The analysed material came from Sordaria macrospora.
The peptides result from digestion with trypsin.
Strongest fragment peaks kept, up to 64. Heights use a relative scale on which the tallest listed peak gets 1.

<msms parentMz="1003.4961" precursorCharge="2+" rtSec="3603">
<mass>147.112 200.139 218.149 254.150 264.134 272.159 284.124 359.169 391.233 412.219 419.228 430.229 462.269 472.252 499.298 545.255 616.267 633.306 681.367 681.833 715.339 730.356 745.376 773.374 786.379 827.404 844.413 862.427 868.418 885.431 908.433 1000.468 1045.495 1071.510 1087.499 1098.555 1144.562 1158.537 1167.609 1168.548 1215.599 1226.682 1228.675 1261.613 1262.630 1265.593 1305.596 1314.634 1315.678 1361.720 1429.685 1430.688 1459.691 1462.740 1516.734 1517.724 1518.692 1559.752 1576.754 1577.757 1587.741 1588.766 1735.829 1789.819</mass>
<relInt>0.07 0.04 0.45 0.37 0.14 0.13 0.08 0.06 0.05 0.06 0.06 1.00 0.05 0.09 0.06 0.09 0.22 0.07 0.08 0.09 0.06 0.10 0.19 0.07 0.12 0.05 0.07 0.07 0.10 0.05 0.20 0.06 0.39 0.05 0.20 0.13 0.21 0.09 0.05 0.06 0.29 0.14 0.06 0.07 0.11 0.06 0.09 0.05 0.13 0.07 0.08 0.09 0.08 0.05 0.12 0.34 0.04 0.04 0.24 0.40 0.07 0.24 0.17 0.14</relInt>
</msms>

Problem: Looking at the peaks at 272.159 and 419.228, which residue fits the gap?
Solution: Here the gap is 147.069, a match for phenylalanine (F) with its residue mass of 147.068.

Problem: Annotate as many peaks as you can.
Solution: 147.11 (y1), 218.15 (y2), 430.23 (y4), 545.26 (y5), 745.38 (y7), 908.43 (y8), 1045.50 (y9), 1144.56 (y10), 1215.60 (y11), 1429.69 (y13), 1516.73 (y14), 1587.74 (y15), 272.16 (b3), 419.23 (b4), 862.43 (b9), 1098.56 (b11), 1261.61 (b12), 1576.75 (b15), 200.14 (y2-H2O), 412.22 (y4-H2O), 254.15 (b3-H2O), 472.25 (b5-H2O), 773.37 (b8-H2O), 844.41 (b9-H2O), 391.23 (a4), 284.12 (int(PDA)), 1430.69 (y13 isotope), 1577.76 (b15 isotope)

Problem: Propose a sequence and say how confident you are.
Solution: {"GTIFASDVAVHYSLDPDAK": 0.99}

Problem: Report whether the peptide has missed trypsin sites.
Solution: No missed sites.

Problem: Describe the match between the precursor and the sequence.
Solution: Since the calculated m/z is 1003.4969, the error works out to -0.8 ppm.

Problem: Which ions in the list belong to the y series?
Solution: y1, y2, y4, y5, y7, y8, y9, y10, y11, y13, y14 and y15.

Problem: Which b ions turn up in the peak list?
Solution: b3, b4, b9, b11, b12 and b15.